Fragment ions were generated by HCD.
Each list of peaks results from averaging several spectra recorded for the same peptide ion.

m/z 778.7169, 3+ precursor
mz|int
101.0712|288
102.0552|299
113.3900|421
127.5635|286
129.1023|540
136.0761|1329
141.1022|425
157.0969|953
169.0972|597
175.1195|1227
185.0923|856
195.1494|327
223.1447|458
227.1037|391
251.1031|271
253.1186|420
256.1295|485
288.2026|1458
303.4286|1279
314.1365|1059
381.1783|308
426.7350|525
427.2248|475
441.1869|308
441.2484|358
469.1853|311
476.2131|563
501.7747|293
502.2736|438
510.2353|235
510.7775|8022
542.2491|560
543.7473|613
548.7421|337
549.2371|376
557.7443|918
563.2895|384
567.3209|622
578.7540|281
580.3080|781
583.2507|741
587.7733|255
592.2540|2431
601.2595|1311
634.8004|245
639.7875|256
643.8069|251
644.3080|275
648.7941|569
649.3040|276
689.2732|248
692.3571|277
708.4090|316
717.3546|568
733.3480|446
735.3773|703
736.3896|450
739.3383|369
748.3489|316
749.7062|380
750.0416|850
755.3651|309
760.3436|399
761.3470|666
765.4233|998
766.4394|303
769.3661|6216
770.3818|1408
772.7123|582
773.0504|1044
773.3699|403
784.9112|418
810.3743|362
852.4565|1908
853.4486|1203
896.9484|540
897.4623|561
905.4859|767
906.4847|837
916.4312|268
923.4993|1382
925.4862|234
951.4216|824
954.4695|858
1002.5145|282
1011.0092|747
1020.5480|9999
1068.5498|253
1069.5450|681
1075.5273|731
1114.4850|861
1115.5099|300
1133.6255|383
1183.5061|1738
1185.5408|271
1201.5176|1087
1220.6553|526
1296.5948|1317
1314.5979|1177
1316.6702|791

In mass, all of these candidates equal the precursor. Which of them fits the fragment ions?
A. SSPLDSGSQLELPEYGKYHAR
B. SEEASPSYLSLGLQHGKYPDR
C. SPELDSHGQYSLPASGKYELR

The peptide is SPELDSHGQYSLPASGKYELR (C). The b and y ion matches total 2 for A, 3 for B and 31 for C.

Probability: 99%
Marked peaks: 175.1195: y1 | 288.2026: y2 | 580.3080: y4 | 708.4090: y5 | 765.4233: y6 | 852.4565: y7 | 426.7350: y7^2 | 923.4993: y8 | 1020.5480: y9 | 510.7775: y9^2 | 1133.6255: y10 | 567.3209: y10^2 | 1220.6553: y11 | 692.3571: y12^2 | 784.9112: y14^2 | 853.4486: y15^2 | 896.9484: y16^2 | 954.4695: y17^2 | 1011.0092: y18^2 | 1075.5273: y19^2 | 717.3546: y19^3 | 749.7062: y20^3 | 185.0923: b2 | 314.1365: b3 | 427.2248: b4 | 542.2491: b5 | 951.4216: b9 | 476.2131: b9^2 | 1114.4850: b10 | 557.7443: b10^2 | 1201.5176: b11 | 601.2595: b11^2 | 1314.5979: b12 | 563.2895: y4-17 | 905.4859: y8-18 | 906.4847: y8-17 | 501.7747: y9-18^2 | 502.2736: y9-17^2 | 548.7421: b10-18^2 | 549.2371: b10-17^2 | 1183.5061: b11-18 | 592.2540: b11-18^2 | 1296.5948: b12-18 | 648.7941: b12-18^2 | 733.3480: b14-17^2 | 157.0969: a2 | 772.7123: precursor-18^3 | 773.0504: precursor-17^3 | 141.1022: int. PA-28 | 169.0972: int. PA | 227.1037: int. PE | 251.1031: int. YS | 256.1295: int. PAS | 441.2484: int. PASGK | 101.0712: imm Q | 102.0552: imm E | 136.0761: imm Y | 649.3040: b12-18^2 iso1 | 750.0416: y20^3 iso1 | 766.4394: y6 iso1 | 897.4623: y16^2 iso1